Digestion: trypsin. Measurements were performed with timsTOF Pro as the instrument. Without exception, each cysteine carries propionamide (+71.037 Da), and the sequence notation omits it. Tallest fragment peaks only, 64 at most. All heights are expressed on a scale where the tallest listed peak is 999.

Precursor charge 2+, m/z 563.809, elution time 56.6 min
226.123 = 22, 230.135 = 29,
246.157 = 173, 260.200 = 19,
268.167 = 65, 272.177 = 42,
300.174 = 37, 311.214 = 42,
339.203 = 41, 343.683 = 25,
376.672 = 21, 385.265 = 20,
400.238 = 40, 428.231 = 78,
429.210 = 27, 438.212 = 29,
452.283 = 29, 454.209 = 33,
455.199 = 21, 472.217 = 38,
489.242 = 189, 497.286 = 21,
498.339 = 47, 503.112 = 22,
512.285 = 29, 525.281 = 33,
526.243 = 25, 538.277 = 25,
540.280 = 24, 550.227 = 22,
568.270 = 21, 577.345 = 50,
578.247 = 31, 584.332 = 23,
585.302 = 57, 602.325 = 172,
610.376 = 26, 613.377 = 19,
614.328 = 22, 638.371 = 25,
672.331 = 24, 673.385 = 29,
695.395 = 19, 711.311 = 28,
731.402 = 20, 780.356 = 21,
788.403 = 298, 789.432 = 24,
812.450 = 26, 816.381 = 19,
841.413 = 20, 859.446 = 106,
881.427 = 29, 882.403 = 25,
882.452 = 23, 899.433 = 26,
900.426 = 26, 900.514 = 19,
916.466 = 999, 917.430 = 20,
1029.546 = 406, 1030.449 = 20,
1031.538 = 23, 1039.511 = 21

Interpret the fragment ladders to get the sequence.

Precursor m/z = 563.809, charge = 2+, neutral mass = 1125.603 Da.

From a start of water plus a proton (19.018), the y ions read from the C-terminal end:
y2 246.157: +227.139 = perhaps A + R, or L/I + N, or Q + V (order unknown)
y4 489.242: +243.085 = perhaps D + Q, or E + N, or G + W (order unknown)
y5 602.325: +113.083 = L/I
y6 788.403: +186.078 = W
y7 859.446: +71.043 = A
y8 916.466: +57.020 = G
y9 1029.546: +113.080 = L/I
Last y ion to whole peptide (MH+): 97.06 = P

b ladder, starting at 1.007 for a proton, read from the N-terminus:
b 268.167: +267.160 = residues left unassigned
b 339.203: +71.036 = A
b 525.281: +186.078 = W
b 638.371: +113.090 = L/I

What the steps support is PLGAWL[243.085][227.139]; they leave the rest open. L stands for leucine or isoleucine, which have the same mass.

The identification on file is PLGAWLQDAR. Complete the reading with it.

Gap 243.085 -> QD (243.086)
Gap 227.139 -> AR (227.138)
The whole peptide comes to 1125.593 Da, against 1125.603 measured.

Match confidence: secure
Labelled peaks:
916.466: y8
1029.546: y9
788.403: y6
489.242: y4
246.157: y2
602.325: y5
859.446: y7
428.231: int. WLQ
268.167: b3
585.302: y5-NH3
339.203: b4
472.217: y4-NH3
525.281: b5
610.376: a6
899.433: y8-NH3
638.371: b6
497.286: a5